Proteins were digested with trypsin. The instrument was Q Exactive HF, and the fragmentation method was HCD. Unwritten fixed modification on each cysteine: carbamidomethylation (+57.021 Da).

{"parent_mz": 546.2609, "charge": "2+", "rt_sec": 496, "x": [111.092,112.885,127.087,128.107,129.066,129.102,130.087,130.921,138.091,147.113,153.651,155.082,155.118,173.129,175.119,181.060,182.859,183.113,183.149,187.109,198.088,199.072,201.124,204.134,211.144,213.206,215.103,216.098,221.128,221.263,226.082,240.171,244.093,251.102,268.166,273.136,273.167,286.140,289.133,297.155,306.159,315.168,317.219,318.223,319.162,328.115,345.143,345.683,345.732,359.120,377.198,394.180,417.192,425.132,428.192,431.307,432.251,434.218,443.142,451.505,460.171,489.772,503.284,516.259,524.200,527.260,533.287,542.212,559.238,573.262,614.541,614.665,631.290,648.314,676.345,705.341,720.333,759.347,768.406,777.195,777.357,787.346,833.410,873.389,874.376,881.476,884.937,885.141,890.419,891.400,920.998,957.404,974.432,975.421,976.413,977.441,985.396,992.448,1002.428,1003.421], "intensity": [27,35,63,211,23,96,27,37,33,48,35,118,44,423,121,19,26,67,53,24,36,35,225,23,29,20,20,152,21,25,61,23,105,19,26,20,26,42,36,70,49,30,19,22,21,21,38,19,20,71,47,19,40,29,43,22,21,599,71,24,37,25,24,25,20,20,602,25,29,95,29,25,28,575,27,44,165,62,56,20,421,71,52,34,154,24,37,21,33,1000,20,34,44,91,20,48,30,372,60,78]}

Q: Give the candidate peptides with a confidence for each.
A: VTNEDVGAMR
ID confidence: almost certain, 99%
Other possibilities: -

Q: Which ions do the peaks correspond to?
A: 129.066 int(GA), 173.129 a2, 175.119 y1, 183.113 b2-H2O, 187.109 int(DV-CO), 198.088 int(TN-H2O), 201.124 b2, 215.103 int(DV), 216.098 int(TN), 226.082 int(NE-H2O), 244.093 int(NE), 289.133 y2-NH3, 297.155 b3-H2O, 306.159 y2, 315.168 b3, 345.143 int(TNE), 359.120 int(NED), 377.198 y3, 417.192 y4-NH3, 434.218 y4, 460.171 int(TNED), 516.259 y5-NH3, 533.287 y5, 542.212 b5-NH3, 559.238 b5, 631.290 y6-NH3, 648.314 y6, 759.347 y7-H2O, 777.357 y7, 873.389 y8-H2O, 874.376 y8-NH3, 891.400 y8, 974.432 y9-H2O, 975.421 y9-NH3, 992.448 y9

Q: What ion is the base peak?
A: The peak at m/z 891.400 is y8: the last 8 residues (NEDVGAMR), charge 1+.